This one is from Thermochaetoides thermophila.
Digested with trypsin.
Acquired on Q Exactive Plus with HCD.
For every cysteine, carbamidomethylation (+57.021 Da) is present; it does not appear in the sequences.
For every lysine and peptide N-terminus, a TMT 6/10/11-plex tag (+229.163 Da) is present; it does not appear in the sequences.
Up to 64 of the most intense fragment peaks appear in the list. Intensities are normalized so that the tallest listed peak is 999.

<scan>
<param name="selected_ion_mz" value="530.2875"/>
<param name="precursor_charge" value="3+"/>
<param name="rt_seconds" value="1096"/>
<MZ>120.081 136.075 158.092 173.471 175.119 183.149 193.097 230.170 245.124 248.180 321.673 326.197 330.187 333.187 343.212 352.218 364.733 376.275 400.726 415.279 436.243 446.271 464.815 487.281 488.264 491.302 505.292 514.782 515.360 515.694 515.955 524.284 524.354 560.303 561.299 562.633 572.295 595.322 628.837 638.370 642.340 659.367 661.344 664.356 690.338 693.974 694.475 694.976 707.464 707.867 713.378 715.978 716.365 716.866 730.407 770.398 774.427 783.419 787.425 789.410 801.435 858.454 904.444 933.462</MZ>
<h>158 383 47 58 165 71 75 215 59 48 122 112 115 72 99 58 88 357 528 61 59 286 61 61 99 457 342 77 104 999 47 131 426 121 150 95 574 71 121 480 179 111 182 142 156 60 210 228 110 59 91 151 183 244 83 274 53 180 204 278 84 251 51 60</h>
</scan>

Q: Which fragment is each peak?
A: 158.09: y1-NH3; 175.12: y1; 230.17: intact tag; 245.12: y2-NH3; 333.19: y3; 343.21: b4 2+; 400.73: b5 2+; 446.27: y4; 514.78: b7 2+; 524.28: parent-H2O 3+; 561.30: y5; 572.30: b8 2+; 628.84: b9 2+; 664.36: b10 2+; 690.34: y6; 707.87: b11 2+; 783.42: b5-NH3; 789.41: y7; 904.44: y8

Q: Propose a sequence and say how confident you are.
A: {"ALRDDVEDIASR": 0.99}

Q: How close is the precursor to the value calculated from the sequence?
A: Expected m/z 530.2879; deviation -0.8 ppm.